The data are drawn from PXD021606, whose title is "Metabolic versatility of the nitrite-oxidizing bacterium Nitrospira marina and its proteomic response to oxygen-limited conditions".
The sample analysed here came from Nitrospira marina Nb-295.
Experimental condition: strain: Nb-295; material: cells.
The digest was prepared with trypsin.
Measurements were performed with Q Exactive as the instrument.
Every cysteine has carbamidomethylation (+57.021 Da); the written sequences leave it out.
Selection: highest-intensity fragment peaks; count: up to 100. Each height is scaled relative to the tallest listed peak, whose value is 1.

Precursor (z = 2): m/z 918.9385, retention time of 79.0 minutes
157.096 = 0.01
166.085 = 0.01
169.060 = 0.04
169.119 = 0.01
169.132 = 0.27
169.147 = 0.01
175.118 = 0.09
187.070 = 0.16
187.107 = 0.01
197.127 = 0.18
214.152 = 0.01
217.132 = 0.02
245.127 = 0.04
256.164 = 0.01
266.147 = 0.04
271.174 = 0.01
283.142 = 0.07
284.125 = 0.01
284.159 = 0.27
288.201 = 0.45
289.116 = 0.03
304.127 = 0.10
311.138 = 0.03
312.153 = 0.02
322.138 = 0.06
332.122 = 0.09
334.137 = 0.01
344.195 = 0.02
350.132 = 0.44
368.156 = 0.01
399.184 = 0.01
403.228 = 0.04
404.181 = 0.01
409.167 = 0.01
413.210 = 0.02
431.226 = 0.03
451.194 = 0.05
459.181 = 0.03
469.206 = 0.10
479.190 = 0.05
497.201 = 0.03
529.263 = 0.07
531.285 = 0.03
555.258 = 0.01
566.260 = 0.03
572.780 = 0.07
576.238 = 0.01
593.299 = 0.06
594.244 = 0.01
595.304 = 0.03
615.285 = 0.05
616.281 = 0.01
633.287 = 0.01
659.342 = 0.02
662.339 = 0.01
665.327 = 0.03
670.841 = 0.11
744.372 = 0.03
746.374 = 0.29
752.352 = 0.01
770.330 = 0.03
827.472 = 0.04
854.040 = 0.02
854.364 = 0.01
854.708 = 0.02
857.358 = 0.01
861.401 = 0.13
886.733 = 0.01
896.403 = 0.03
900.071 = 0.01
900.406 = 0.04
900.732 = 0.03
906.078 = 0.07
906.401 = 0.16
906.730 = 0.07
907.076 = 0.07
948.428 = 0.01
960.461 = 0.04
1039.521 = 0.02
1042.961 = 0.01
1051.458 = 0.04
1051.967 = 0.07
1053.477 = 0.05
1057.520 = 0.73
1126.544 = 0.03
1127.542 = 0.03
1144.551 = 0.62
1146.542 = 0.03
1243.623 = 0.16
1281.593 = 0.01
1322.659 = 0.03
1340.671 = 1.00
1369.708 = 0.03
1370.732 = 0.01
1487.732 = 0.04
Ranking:
  EGYFPVAPTDTQQDIR, secure
PTMs: none; Molecular formula: C81H121N21O28; Monoisotopic mass: 1835.8690 Da; Error: -3.6 ppm; Explained intensity: 60%; Bond coverage: 11 of 15
Explained peaks: 169.06: b2-H2O | 169.13: int PV-CO | 175.12: y1 | 187.07: b2 | 197.13: int PV | 217.13: int FP-CO | 245.13: int FP | 271.17: y2-NH3 | 283.14: int YF-CO | 288.20: y2 | 311.14: int YF | 322.14: a3 | 332.12: b3-H2O | 344.20: int FPV | 350.13: b3 | 368.16: int GYF | 403.23: y3 | 469.21: a4 | 479.19: b4-H2O | 497.20: b4 | 531.29: y4 | 572.78: y10(2+) | 576.24: b5-H2O | 659.34: y5 | 670.84: y12(2+) | 744.37: y13(2+) | 861.40: b8 | 1126.54: y10-H2O | 1127.54: y10-H2O M+1 | 1144.55: y10 | 1243.62: y11 | 1322.66: y12-H2O | 1340.67: y12 | 1487.73: y13